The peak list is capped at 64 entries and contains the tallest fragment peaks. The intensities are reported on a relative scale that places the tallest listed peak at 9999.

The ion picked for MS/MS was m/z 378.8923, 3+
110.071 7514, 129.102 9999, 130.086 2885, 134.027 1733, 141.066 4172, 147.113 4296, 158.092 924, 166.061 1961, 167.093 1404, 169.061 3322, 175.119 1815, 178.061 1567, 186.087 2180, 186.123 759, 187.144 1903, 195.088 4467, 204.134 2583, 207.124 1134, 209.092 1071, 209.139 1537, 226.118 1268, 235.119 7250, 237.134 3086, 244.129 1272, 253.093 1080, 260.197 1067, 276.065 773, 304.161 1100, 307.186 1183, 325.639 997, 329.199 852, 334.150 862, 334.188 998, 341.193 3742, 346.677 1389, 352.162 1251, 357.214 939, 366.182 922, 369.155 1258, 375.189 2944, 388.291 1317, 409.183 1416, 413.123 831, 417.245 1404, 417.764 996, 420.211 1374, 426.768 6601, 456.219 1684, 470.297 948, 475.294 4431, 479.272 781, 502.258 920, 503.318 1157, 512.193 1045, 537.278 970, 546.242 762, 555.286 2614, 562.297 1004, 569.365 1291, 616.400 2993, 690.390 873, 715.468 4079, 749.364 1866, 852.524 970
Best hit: ANPHVLDKIK
Match probability: 50%
Other contenders: ANPHVLDKLK (50%)
Measured neutral mass: 1133.655 Da
Peak labels, taking the likeliest candidate: 147.11 [y1]; 260.20 [y2]; 388.29 [y3]; 503.32 [y4]; 616.40 [y5]; 715.47 [y6]; 852.52 [y7]; 426.77 [y7²⁺]; 475.29 [y8²⁺]; 186.09 [b2]; 129.10 [y1-H2O]; 130.09 [y1-NH3]; 417.76 [y7-H2O²⁺]; 169.06 [b2-NH3]; 158.09 [a2]; 334.19 [internal PHV]; 357.21 [internal LDK]; 470.30 [internal LDKI]; 562.30 [internal PHVLD]; 690.39 [internal PHVLDK]; 110.07 [Imm-H]

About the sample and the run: Conditions of this sample: material: cell lysate; treatment: vehicle (DMSO); time: 4 h. Protease for the digest: trypsin. The mass spectrometer was Orbitrap Fusion.